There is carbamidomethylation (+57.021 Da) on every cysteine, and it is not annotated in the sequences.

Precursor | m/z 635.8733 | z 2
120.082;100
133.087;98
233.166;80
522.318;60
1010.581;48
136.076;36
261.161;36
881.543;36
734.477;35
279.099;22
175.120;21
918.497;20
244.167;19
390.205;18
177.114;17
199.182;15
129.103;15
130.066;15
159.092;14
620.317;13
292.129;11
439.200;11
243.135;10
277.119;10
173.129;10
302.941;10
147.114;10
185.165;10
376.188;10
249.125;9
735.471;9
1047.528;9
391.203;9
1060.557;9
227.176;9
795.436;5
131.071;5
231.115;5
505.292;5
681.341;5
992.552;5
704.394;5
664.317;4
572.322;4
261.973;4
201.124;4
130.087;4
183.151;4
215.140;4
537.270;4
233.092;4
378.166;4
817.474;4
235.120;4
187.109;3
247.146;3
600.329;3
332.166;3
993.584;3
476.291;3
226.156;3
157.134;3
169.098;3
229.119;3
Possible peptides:
* FLEFVLPHIR (prob. 0.99)
Modified residues: none
Precursor mass error: +6.8 ppm
Explained intensity: 51%
Neutral mass: 1269.732 Da
Residues whose order the peaks leave open: F1-L2, V5-L6, P7-I9
Peak assignments: 120.082 (imm(F)); 175.120 (y1); 215.140 (internal LE-CO); 233.166 (a2); 235.120 (internal PH); 243.135 (internal LE); 247.146 (internal FV); 249.125 (internal EF-CO); 261.161 (b2); 277.119 (internal EF); 376.188 (internal EFV); 390.205 (b3); 505.292 (y4-NH3); 522.318 (y4); 537.270 (b4); 734.477 (y6); 881.543 (y7); 1010.581 (y8)

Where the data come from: organism=Arabidopsis thaliana. Sample details: strain: Col-0; genotype: wild type; material: seedlings (cotyledons); treatment: lincomycin; time: 6 days after sowing; extract: soluble protein fraction. Proteolysis: trypsin. Data were collected on Q Exactive.